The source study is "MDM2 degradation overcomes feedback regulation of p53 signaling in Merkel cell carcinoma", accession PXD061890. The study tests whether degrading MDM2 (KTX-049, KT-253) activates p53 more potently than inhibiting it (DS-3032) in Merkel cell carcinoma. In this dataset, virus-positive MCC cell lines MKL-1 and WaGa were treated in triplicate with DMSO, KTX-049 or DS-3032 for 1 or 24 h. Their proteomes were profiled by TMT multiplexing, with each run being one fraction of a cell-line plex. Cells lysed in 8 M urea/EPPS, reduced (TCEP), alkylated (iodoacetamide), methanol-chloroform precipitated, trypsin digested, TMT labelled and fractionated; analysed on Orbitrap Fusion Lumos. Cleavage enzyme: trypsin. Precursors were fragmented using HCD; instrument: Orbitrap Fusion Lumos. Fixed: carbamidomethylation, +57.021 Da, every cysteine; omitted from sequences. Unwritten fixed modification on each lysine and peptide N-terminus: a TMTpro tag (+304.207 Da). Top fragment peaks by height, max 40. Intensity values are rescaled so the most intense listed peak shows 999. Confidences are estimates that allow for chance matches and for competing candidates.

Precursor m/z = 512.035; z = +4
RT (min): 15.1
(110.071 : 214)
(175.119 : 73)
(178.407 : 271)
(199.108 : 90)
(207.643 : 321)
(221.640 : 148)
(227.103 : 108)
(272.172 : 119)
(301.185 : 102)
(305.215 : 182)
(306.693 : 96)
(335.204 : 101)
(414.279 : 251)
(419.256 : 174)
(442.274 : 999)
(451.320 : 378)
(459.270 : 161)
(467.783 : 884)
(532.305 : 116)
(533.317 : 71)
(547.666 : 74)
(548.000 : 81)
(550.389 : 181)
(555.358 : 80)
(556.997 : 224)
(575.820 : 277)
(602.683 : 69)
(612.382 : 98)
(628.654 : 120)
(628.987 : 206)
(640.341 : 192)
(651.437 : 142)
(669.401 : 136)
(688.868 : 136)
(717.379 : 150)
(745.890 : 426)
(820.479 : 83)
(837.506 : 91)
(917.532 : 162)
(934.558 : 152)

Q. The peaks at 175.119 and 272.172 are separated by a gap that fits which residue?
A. Taking the difference yields 97.053, in agreement with proline (P), residue mass 97.053.

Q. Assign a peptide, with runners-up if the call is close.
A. HIGGPESEPPQALRPR - 99%

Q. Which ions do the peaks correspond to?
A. 442.274 -> b1; 467.783 -> y8^2; 745.890 -> y14^2; 575.820 -> y10^2; 414.279 -> a1; 110.071 -> imm H; 640.341 -> y11^2; 305.215 -> cleaved tag; 419.256 -> y7^2; 917.532 -> y8-17; 459.270 -> y8-17^2; 934.558 -> y8; 221.640 -> b1^2; 669.401 -> b4; 688.868 -> y12^2; 272.172 -> y2; 532.305 -> y9^2; 227.103 -> internal PE; 335.204 -> b4^2; 612.382 -> b3; 306.693 -> b3^2; 837.506 -> y7; 199.108 -> internal PE-28; 820.479 -> y7-17; 555.358 -> b2; 175.119 -> y1

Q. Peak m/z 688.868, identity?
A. The annotation at m/z 688.868 is y12^2, which stands for the last 12 residues (PESEPPQALRPR), charge 2+.

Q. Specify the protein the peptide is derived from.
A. Chloride channel CLIC-like protein 1 (CLCC1, Q96S66), residues 362 to 377.

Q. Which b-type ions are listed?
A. b1, b2, b3 and b4.

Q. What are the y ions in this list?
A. y1, y2, y7, y8, y9, y10, y11, y12 and y14.